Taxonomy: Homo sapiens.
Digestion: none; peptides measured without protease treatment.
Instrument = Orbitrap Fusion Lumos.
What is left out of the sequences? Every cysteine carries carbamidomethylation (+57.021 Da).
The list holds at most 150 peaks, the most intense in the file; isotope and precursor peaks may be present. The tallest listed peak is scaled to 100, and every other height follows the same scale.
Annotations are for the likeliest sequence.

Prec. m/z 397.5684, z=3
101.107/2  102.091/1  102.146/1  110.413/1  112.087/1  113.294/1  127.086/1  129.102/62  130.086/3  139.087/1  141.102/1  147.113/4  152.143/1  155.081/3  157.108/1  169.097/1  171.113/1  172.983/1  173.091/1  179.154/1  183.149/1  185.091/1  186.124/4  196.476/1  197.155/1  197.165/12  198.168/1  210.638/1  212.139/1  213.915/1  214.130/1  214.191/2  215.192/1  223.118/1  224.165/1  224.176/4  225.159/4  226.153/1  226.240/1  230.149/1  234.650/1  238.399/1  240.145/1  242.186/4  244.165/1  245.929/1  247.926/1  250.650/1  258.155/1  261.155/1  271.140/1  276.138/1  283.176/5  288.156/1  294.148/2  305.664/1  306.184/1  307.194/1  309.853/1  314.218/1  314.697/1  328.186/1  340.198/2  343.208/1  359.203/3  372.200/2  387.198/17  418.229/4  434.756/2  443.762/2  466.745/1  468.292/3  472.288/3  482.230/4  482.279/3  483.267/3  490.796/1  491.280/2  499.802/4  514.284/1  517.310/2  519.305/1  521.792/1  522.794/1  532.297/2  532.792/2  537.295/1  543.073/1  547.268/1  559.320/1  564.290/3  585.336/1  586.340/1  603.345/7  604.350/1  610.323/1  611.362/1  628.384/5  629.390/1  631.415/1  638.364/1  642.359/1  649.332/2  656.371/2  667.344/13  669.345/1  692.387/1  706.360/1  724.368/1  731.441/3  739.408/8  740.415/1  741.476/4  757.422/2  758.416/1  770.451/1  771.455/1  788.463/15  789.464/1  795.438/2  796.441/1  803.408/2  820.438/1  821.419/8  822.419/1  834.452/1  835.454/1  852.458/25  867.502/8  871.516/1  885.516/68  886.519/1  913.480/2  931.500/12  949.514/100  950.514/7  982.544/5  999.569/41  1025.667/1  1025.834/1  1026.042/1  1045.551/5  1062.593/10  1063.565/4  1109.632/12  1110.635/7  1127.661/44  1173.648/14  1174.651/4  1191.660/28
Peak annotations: y9 949.514 | y9-CH4SO 885.516 | y1-H2O 129.102 | y8 852.458 | y8-CH4SO 788.463 | y6 667.344 | y9-H2O 931.500 | y10 1062.593 | y9 isotope 950.514 | y6-CH4SO 603.345 | internal-PGK 283.176 | y1 147.113 | y4 482.230 | b2 242.186 | y4-CH4SO 418.229 | b2-NH3 225.159 | b2-H2O 224.176 | y1-NH3 130.086 | internal-PGKGK 468.292 | y7-CH4SO 731.441 | y7 795.438 | a1 101.107 | y2 294.148 | y6-H2O 649.332 | internal-PGKG 340.198 | a2 214.191 | y9-NH3^2+ 466.745 | y2-CH4SO 230.149 | y8-H2O 834.452 | b10-NH3^2+ 514.284 | y7 isotope 796.441 | y2-H2O 276.138 | y5 610.323 | internal-KGK 314.218 | y8-CH4SO isotope 789.464 | y5^2+ 305.664 | y8-H2O isotope 835.454 | y6-CH4SO isotope 604.350 | y9-CH4SO isotope 886.519 | a2 isotope 215.192
Call: KLPGKGKSTM(ox)K (99%)
Mods: oxidation on M10; Intensity explained: 55%; Cleavages seen: 9 of 10; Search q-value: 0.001; Protein: Heterochromatin protein 1-binding protein 3 (HP1BP3, Q5SSJ5); Observed mass: 1189.683 Da